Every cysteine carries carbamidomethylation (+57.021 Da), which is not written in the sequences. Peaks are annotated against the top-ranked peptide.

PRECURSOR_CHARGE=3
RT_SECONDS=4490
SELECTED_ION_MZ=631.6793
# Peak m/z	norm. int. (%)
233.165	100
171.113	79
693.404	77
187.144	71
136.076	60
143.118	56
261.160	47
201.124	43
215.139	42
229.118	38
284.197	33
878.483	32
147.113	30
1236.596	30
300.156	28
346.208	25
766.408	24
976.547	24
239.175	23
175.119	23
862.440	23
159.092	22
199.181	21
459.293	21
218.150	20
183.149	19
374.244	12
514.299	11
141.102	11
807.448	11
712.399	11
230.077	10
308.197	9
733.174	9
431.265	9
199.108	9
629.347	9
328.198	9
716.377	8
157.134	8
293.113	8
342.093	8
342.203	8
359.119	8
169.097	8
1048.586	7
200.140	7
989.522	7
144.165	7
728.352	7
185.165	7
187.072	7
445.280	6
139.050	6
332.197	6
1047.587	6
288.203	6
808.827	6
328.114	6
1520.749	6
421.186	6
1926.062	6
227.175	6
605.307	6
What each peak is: b(2) at 171.11 | y(6) at 693.40 | a(2) at 143.12 | y(2)-NH3 at 201.12 | b(3) at 284.20 | y(8) at 878.48 | y(1) at 147.11 | y(11) at 1236.60 | y(3) at 346.21 | y(4) at 459.29 | y(2) at 218.15 | internal IFL at 374.24 | y(7) at 807.45 | b(4) at 431.27 | y(3)-H2O at 328.20 | internal LLD at 342.20 | internal DNE at 359.12 | y(2)-H2O at 200.14 | y(9)-H2O at 989.52 | internal AIFL at 445.28 | internal AIF at 332.20
Suggested sequence: VAIFLLDNEANPHIQAK, probability 99%
Matched intensity: 40%; Backbone bonds with an ion: 11 of 16; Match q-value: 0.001; Precursor neutral mass: 1892.016 Da; Order taken from the database: V1-A2, D7-E9, P12-H13

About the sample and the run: The protease used was trypsin. Mass spectrometer: Q Exactive.